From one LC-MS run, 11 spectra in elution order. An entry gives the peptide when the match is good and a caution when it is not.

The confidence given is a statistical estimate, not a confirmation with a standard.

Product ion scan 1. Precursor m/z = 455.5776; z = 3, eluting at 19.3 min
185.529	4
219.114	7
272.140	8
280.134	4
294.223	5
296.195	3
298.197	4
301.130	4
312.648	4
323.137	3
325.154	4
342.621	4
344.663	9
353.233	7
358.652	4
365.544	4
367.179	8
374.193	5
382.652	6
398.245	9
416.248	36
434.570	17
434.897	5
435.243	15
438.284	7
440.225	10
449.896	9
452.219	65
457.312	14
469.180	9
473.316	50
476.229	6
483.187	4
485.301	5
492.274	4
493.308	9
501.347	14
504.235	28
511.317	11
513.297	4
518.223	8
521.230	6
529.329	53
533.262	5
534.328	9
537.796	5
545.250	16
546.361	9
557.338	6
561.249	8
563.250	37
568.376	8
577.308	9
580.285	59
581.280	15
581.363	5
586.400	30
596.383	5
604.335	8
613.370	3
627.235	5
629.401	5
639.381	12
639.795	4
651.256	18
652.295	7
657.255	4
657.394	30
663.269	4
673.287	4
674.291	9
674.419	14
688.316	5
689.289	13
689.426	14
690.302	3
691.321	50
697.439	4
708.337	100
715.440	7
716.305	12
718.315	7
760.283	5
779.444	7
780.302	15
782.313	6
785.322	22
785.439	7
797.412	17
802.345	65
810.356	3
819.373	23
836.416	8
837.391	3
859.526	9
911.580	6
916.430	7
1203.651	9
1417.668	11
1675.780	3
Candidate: KSTVLQQQYNR
Certainty: confident
Alternative assignments: n/a
Modified residues: none; Precursor error: -7.2 ppm; Share of listed intensity explained: 40%; From protein: Talin-1 (TLN1, Q9Y490); Protein positions: 428-438; Observed mass: 1363.711 Da; Order taken from the database: K1-V4, Y9-R11
Explained peaks: y3 at 452.219 | y4 at 580.285 | y5 at 708.337 | y6 at 836.416 | b4 at 416.248 | b5 at 529.329 | b6 at 657.394 | b7 at 785.439 | y2-NH3 at 272.140 | y4-NH3 at 563.250 | y5-NH3 at 691.321 | y6-NH3 at 819.373 | b4-H2O at 398.245 | b5-H2O at 511.317 | b6-H2O at 639.381 | prec-NH3+++ at 449.896
Likely also present: M(+15.99)RAEM(+15.99)ELGLRK (3+, m/z 455.90): y4 at 473.316 | y5 at 586.400 | b5 at 651.256 | y6 at 715.440

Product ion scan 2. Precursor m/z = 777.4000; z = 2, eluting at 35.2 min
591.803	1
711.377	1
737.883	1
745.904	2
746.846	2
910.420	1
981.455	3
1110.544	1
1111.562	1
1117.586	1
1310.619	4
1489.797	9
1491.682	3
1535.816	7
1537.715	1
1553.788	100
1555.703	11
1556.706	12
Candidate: M(+15.99)LREPAEPVAAEPK
Certainty: tentative
Alternative assignments: n/a
Observed mass: 1552.785 Da
Explained peaks: b10 at 1110.544 | b12 at 1310.619

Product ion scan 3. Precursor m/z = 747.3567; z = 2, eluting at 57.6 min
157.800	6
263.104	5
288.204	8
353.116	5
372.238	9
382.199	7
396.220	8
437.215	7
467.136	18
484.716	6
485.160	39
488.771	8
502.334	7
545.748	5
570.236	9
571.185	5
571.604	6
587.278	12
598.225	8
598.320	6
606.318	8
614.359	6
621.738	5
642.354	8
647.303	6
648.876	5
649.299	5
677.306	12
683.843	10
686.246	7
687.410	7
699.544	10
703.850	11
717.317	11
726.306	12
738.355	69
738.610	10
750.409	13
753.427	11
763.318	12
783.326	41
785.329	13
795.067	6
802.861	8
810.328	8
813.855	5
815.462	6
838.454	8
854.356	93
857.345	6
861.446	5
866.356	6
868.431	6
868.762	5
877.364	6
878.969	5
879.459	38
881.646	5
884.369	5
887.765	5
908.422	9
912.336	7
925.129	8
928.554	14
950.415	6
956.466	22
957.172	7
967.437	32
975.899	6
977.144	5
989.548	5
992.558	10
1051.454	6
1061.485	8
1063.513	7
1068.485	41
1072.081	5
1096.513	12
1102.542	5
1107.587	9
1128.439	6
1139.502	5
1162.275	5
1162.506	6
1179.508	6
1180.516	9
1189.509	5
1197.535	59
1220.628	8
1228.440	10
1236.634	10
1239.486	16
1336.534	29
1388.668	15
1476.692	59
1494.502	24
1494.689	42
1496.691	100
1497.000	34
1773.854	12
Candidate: QEEDLETM(+15.99)TILR
Certainty: confident
Alternative assignments: n/a
Modified residues: oxidation on M8; Precursor error: -6.1 ppm; Share of listed intensity explained: 18%; From protein: Optineurin (OPTN, Q96CV9); Protein positions: 454-465; Observed mass: 1492.699 Da; Order taken from the database: Q1-E2, T7-M8, T9-I10, L11-R12
Explained peaks: y2 at 288.204 | y4 at 502.334 | y6 at 750.409 | y7 at 879.459 | y8 at 992.558 | y9 at 1107.587 | y10 at 1236.634 | y7-CH4SO at 815.462 | y7-H2O at 861.446 | y8-CH4SO at 928.554 | b4-NH3 at 485.160 | b5-NH3 at 598.225 | b6-H2O at 726.306 | b10-NH3 at 1189.509 | prec-H2O++ at 738.355

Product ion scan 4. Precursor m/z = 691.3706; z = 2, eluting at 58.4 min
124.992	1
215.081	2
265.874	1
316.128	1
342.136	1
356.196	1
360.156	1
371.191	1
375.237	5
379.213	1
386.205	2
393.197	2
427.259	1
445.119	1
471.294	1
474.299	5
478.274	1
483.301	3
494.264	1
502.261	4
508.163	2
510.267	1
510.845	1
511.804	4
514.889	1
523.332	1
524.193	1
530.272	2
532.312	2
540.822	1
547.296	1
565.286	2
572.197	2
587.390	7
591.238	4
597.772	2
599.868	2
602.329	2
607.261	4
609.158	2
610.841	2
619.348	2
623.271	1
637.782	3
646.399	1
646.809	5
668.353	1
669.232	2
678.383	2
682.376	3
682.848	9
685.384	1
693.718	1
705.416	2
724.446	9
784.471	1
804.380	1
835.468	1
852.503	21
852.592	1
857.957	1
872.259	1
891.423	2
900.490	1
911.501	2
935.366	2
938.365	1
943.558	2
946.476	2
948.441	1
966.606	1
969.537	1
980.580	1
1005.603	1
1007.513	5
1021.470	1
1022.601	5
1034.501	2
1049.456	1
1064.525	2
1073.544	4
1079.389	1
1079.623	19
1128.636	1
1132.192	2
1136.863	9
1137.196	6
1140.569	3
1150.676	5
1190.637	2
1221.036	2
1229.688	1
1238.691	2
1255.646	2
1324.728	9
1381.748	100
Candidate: GSSAGGLQHLVSIR
Certainty: fairly confident
Alternative assignments: n/a
Modified residues: none; Precursor error: -15.0 ppm; Share of listed intensity explained: 60%; From protein: Receptor-type tyrosine-protein phosphatase F (PTPRF, P10586); Protein positions: 1081-1094; Observed mass: 1380.727 Da; Order taken from the database: S12-R14
Explained peaks: y3 at 375.237 | y4 at 474.299 | y5 at 587.390 | y6 at 724.446 | y7 at 852.503 | y8++ at 483.301 | y9 at 1022.601 | y9++ at 511.804 | y10 at 1079.623 | y11 at 1150.676 | y12++ at 619.348 | y13 at 1324.728 | b5 at 360.156 | b11 at 1007.513 | y7-NH3 at 835.468 | y9-NH3 at 1005.603 | y12-NH3++ at 610.841 | b5-H2O at 342.136 | b10-NH3 at 891.423 | b13-NH3 at 1190.637 | prec-H2O++ at 682.376 | prec at 1381.748 | QHLV internal at 478.274

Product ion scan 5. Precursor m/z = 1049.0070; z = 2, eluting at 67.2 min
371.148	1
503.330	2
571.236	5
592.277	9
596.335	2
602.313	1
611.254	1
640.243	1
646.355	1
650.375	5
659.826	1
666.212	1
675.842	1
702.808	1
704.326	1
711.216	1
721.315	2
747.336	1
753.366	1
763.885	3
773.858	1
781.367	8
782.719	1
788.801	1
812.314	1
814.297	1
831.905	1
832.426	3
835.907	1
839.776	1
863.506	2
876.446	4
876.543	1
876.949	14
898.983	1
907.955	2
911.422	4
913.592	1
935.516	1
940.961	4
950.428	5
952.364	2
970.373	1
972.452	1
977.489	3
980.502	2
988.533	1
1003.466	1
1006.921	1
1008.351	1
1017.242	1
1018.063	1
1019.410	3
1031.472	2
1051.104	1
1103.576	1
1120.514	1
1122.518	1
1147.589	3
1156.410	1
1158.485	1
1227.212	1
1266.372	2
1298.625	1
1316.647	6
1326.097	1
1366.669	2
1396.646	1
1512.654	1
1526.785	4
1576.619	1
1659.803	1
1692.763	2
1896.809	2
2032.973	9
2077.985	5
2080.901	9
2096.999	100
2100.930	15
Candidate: SEEPGAPLPVAVGTAEPGGSM(+15.99)K
Certainty: fairly confident
Alternative assignments: n/a
Modified residues: oxidation on M21; Precursor error: -4.8 ppm; Share of listed intensity explained: 55%; From protein: Smoothelin (SMTN, P53814); Protein positions: 437-458; Observed mass: 2095.999 Da; Order taken from the database: S1-E2, P4-A6, P7-L8, P9-V10, A11-V12, G13-A15, P17-G18, G19-K22
Explained peaks: y6 at 592.277 | y7 at 721.315 | y10 at 950.428 | y12 at 1120.514 | y14 at 1316.647 | y16 at 1526.785 | y16++ at 763.885 | y19++ at 876.446 | y20++ at 940.961 | b6 at 571.236 | b8 at 781.367 | b10 at 977.489 | b12 at 1147.589 | b18 at 1659.803 | y11-H2O at 1031.472 | y14-H2O at 1298.625 | prec at 2096.999

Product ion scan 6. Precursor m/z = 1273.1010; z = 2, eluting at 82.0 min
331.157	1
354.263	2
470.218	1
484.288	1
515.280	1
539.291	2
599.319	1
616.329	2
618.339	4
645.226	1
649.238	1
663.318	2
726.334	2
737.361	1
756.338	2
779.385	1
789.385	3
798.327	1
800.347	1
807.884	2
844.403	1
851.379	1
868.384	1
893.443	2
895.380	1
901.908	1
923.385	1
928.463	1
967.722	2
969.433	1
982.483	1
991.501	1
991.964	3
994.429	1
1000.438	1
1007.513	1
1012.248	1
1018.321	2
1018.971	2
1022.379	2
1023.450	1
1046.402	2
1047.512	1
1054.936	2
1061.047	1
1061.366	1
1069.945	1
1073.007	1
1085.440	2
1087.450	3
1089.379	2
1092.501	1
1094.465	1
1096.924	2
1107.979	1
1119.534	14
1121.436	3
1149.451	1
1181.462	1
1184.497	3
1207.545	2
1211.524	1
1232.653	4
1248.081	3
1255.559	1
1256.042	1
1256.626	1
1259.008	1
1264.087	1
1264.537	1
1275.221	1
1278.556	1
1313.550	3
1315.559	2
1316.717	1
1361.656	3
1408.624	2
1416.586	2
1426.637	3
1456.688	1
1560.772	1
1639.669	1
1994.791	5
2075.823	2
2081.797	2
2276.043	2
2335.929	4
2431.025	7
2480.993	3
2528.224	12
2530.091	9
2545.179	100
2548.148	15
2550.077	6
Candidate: ATVEFSTDM(+15.99)SVELPENYNQNIK
Certainty: fairly confident
Alternative assignments: n/a
Modified residues: oxidation on M9; Precursor error: +7.2 ppm; Share of listed intensity explained: 44%; From protein: Nesprin-2 (SYNE2, Q8WXH0); Protein positions: 696-717; Observed mass: 2544.187 Da; Order taken from the database: A1-E4, F5-D8, M9-S10, P14-E15, N16-Y17, N18-K22
Explained peaks: y5 at 616.329 | y7 at 893.443 | y9 at 1119.534 | y11 at 1361.656 | y18++ at 1073.007 | b8 at 851.379 | b10 at 1085.440 | b11 at 1184.497 | b12 at 1313.550 | b13 at 1426.637 | y4-H2O at 484.288 | y5-NH3 at 599.319 | b13-H2O at 1408.624 | prec-H2O++ at 1264.087 | prec at 2545.179

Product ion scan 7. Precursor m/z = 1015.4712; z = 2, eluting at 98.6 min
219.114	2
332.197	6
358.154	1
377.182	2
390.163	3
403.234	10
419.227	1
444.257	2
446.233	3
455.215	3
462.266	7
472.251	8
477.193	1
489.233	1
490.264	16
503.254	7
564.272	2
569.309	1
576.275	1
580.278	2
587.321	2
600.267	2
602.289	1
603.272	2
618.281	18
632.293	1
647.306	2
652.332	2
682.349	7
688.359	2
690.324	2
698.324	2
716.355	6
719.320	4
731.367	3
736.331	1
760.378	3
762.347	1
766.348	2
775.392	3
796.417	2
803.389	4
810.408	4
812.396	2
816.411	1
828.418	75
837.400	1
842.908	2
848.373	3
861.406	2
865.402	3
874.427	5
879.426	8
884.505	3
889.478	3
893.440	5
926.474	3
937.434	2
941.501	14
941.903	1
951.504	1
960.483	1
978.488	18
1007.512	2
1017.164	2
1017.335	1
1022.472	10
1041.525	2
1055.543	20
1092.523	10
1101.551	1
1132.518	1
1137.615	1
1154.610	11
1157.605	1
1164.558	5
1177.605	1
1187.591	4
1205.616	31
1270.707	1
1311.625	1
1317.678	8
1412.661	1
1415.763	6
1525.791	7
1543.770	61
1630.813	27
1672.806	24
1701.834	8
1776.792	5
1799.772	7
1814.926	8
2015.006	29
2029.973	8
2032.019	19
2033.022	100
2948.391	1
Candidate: DELPYTFAAPESYEELR
Certainty: fairly confident
Alternative assignments: n/a
Modified residues: none; Precursor error: -1.9 ppm; Share of listed intensity explained: 11%; From protein: Nucleolar protein 14 (NOP14, P78316); Protein positions: 420-436; Observed mass: 2028.928 Da; Order taken from the database: D1-E2, P10-R17
Explained peaks: y8 at 1022.472 | y10 at 1164.558 | y11 at 1311.625 | y12 at 1412.661 | y14 at 1672.806 | y15++ at 893.440 | b3 at 358.154 | b4 at 455.215 | b5 at 618.281 | b6 at 719.320 | b8 at 937.434 | y11-H2O++ at 647.306 | y12-NH3++ at 698.324 | b5-H2O at 600.267 | b7-H2O at 848.373

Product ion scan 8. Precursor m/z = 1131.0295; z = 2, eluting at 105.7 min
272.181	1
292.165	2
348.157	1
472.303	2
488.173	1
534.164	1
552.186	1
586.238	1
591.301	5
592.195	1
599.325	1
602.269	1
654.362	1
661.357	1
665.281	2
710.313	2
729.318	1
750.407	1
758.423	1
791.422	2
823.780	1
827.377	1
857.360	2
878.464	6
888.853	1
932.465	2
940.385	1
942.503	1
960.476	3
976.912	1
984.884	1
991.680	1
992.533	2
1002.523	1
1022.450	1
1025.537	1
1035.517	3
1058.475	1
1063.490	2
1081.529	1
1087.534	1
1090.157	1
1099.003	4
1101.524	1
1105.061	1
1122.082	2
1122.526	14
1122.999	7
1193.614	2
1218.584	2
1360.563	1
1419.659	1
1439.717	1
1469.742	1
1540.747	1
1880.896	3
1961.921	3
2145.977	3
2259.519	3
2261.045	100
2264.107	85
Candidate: M(+15.99)EQM(+15.99)LGAFQSDLSSISSEIR
Certainty: fairly confident
Alternative assignments: n/a
Modified residues: oxidation on M1 and oxidation on M4; Precursor error: +4.1 ppm; Share of listed intensity explained: 44%; From protein: Vacuolar protein sorting-associated protein 52 homolog (VPS52, Q8N1B4); Protein positions: 126-145; Observed mass: 2260.044 Da; Order taken from the database: M1-M4, L5-F8, S10-L12, S14-I15, S16-R20
Explained peaks: y5 at 591.301 | y7 at 791.422 | y8 at 878.464 | y11 at 1193.614 | b4 at 552.186 | b8 at 940.385 | b4-H2O at 534.164 | prec-NH3++ at 1122.526 | prec at 2261.045

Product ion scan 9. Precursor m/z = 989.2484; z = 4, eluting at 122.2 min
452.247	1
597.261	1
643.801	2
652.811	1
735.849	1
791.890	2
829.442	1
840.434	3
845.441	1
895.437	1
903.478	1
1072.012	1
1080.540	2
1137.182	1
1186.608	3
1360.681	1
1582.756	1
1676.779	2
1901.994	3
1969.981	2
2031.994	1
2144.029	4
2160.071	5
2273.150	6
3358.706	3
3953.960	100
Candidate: (-17.03)-QELNEPPKQSTSFLVLQEILESEEKGDPNKPSGFR
Certainty: tentative
Alternative assignments: n/a
Observed mass: 3952.964 Da
Explained peaks: y15 at 1676.779 | y16++ at 895.437 | y18 at 2031.994 | y19 at 2160.071 | y19++ at 1080.540 | y20 at 2273.150 | y21++ at 1186.608 | b5 at 597.261 | b14 at 1582.756 | b14++ at 791.890 | y19-NH3++ at 1072.012 | b12-H2O++ at 652.811 | prec at 3953.960

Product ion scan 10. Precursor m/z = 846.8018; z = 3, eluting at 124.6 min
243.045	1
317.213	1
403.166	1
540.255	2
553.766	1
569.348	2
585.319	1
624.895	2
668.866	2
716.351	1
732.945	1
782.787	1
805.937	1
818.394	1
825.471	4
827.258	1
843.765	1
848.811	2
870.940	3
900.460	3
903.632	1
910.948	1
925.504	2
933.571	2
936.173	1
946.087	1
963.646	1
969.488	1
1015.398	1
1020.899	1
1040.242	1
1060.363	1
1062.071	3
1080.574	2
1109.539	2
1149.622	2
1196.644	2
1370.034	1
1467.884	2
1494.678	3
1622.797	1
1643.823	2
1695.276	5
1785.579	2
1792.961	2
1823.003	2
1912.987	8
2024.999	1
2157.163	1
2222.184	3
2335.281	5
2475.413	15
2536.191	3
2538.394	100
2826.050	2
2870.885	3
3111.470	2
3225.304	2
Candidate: KIM(+15.99)GAM(+15.99)VQIITYRDFLPLVLGK
Certainty: fairly confident
Alternative assignments: n/a
Modified residues: oxidation on M3 and oxidation on M6; Precursor error: -10.9 ppm; Share of listed intensity explained: 58%; From protein: Eosinophil peroxidase (EPX, P11678); Protein positions: 420-441; Observed mass: 2537.384 Da; Order taken from the database: K1-F15, P17-L18
Explained peaks: y3 at 317.213 | b15++ at 900.460 | b16 at 1912.987 | b18++ at 1062.071 | b19 at 2222.184 | b20 at 2335.281 | b21++ at 1196.644 | b14-NH3++ at 818.394 | prec-CH4SO+++ at 825.471 | prec at 2538.394

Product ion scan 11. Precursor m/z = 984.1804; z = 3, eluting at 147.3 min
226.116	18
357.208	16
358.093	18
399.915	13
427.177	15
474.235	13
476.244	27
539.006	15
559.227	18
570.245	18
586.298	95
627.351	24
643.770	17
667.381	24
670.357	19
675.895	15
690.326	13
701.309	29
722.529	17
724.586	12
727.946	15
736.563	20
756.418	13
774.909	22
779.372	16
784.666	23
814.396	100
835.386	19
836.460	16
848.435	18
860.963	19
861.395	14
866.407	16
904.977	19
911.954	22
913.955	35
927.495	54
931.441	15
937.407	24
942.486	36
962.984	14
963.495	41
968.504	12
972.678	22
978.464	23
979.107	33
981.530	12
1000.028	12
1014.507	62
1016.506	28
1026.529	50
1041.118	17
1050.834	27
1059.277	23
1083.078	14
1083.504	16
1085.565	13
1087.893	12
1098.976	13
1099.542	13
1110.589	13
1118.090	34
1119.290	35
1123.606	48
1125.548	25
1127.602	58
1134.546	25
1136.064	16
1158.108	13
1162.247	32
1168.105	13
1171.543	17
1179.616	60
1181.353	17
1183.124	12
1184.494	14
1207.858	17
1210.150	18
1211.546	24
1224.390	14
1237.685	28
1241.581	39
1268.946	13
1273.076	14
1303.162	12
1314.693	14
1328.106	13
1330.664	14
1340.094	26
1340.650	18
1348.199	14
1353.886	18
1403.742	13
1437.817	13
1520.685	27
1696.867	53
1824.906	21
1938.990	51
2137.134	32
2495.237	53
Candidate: TDLKQGLNGVPILSEEELSLLDEFYK
Certainty: fairly confident
Alternative assignments: n/a
Modified residues: none; Precursor error: -1.0 ppm; Share of listed intensity explained: 23%; From protein: Caprin-1 (CAPRIN1, Q14444); Protein positions: 166-191; Observed mass: 2949.519 Da; Order taken from the database: T1-L7, N8-G9, I12-E17, S19-L20, E23-K26
Explained peaks: y4 at 586.298 | y5 at 701.309 | y6 at 814.396 | y8 at 1014.507 | y9 at 1127.602 | y16++ at 962.984 | b7 at 756.418 | b9 at 927.495 | b11 at 1123.606 | b20 at 2137.134 | b22++ at 1183.124 | y9-NH3 at 1110.589 | b15-NH3++ at 774.909

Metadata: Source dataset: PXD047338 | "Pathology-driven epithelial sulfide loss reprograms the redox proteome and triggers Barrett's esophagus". Species: Homo sapiens. Sample conditions: material: esophageal biopsy. The digesting enzyme was trypsin. Spectra from timsTOF Pro 2.